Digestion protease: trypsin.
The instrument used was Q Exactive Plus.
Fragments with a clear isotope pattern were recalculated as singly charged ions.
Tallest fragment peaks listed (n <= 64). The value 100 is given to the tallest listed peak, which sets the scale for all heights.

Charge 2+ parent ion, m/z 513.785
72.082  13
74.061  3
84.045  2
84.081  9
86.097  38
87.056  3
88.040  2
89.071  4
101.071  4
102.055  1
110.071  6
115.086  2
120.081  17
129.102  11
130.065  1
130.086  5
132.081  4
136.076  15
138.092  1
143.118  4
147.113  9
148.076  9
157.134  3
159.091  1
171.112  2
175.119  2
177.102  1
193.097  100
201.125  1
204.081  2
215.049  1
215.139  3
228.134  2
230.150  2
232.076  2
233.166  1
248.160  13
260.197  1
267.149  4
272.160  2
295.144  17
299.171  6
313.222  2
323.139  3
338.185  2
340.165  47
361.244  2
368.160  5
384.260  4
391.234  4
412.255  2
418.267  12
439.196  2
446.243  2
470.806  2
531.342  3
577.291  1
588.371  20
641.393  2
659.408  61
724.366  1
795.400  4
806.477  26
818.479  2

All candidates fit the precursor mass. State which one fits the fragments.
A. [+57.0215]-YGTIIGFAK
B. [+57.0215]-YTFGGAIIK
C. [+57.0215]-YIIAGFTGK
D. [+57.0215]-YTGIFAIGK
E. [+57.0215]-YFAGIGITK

Choice E, [+57.0215]-YFAGIGITK. b and y ions matched in the spectrum: 2 for A, 3 for B, 2 for C, 2 for D and 9 for E.

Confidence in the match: 85%
Explained peaks:
147.113,y1 +K
248.160,y2 +T
361.244,y3 +I
418.267,y4 +G
588.371,y6 +GI
659.408,y7 +A
806.477,y8 +F
368.160,b2 +[+57.0215]-YF
439.196,b3 +A
129.102,y1-H2O
130.086,y1-NH3
230.150,y2-H2O
201.125,y4-NH3^2
641.393,y7-H2O
193.097,a1
340.165,a2
143.118,internal-GI-CO
171.112,internal-GI
215.139,internal-IT
228.134,internal-GIG
272.160,internal-GIT
299.171,internal-AGIG
74.061,immonium T
84.081,immonium K-NH3
86.097,immonium L/I
120.081,immonium F
136.076,immonium Y